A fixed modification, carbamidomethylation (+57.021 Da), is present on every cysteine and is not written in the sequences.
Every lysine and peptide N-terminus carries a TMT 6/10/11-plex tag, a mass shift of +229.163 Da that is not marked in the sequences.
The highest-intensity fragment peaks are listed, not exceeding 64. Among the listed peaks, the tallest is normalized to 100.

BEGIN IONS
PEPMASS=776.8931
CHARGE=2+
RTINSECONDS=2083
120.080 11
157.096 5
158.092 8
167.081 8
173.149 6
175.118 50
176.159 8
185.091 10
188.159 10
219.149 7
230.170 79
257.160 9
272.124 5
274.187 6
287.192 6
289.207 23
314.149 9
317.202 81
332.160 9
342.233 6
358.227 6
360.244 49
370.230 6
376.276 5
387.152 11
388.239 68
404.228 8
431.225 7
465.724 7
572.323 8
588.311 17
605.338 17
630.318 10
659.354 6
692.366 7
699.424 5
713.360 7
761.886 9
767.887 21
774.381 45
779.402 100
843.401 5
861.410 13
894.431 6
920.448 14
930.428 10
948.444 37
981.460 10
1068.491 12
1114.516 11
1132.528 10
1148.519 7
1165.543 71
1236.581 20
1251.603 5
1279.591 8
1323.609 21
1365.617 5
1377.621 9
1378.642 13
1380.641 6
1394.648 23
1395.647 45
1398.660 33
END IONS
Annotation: y1 at 175.118, y2 at 274.187, y5 at 605.338, y6 at 692.366, y7 at 779.402, y8 at 894.431, y9 at 981.460, y10 at 1068.491, y11 at 1165.543, y12 at 1236.581, b1 at 317.202, b2 at 388.239, b4 at 572.323, b5 at 659.354, b6 at 774.381, b7 at 861.410, b8 at 948.444, b10 at 1132.528, b11 at 1279.591, y1-17 at 158.092, y2-17 at 257.160, y3-17 at 404.228, y5-17 at 588.311, y11-17 at 1148.519, b2-18 at 370.230, b7-18 at 843.401, b8-18 at 930.428, b10-18 at 1114.516, a1 at 289.207, a2 at 360.244, a8 at 920.448, a11 at 1251.603, parent-18^2 at 767.887, internal-PS-28 at 157.096, internal-PS-18 at 167.081, internal-PS at 185.091, internal-PSS at 272.124, internal-PSF-18 at 314.149, internal-PSF at 332.160, internal-PSSD at 387.152, internal-PSFV at 431.225, immonium F at 120.080, intact tag at 230.170
Likeliest peptide: SAPSSDSSPSFVR (prob. 0.99)
Mods: only the fixed ones | Formula: C63[13C]4H106N17[15N]O24 | Calculated mass: 1551.7732 Da | Matched intensity: 79% | Bonds covered: 11 of 12 | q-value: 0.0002 | Measured neutral mass: 1551.772 Da | Residues the ladder does not order: P9-S10

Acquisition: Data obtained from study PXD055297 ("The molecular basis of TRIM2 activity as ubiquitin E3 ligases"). The study's record names Homo sapiens and Mus musculus. Recorded for this sample: method: TMT isobaric labelling, high pH reversed-phase fractionation, nanoLC-MS/MS DDA; fraction: fraction 7. Proteolysis was carried out with trypsin. For these spectra the fragmentation method was HCD.